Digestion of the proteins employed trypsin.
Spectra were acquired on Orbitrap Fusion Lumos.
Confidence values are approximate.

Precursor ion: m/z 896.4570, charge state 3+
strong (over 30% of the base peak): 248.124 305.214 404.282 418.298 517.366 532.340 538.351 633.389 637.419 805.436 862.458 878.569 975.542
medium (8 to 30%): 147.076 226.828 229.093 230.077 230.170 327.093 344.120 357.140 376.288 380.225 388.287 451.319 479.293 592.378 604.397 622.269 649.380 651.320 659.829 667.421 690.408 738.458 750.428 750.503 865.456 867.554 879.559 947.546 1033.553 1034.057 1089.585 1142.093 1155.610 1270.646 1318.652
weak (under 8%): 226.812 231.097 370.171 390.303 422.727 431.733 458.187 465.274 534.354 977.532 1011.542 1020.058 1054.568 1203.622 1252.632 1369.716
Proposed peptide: [TMTpro]-VQTGDGINNDVDTK[TMTpro]TDGTTQ, firm, 99%
Mods: a TMTpro tag on the N-terminus and a TMTpro tag on K14 | Formula: C98[13C]14H185N27[15N]4O44 | Matched intensity: 54% | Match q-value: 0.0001 | Neutral mass: 2686.349 Da | Residues the ladder does not order: T15-T18
Ion assignments:
y1: 147.076
int. NN: 229.093
int. ND: 230.077
y2-17: 231.097
y2: 248.124
tag ion: 305.214
int. NND: 344.120
a1: 376.288
b1: 404.282
b2: 532.340
int. TK[TMTpro]: 534.354
y6: 622.269
b3: 633.389
int. DTK[TMTpro]: 649.380
b4: 690.408
int. DTK[TMTpro]T: 750.428
b5: 805.436
b6: 862.458
a7: 947.546
b7: 975.542
b14^2: 1033.553
b14^2 iso1: 1034.057
y7: 1054.568
b8: 1089.585
y8: 1155.610
b9: 1203.622
y9-18: 1252.632
y9: 1270.646
b10: 1318.652
y10: 1369.716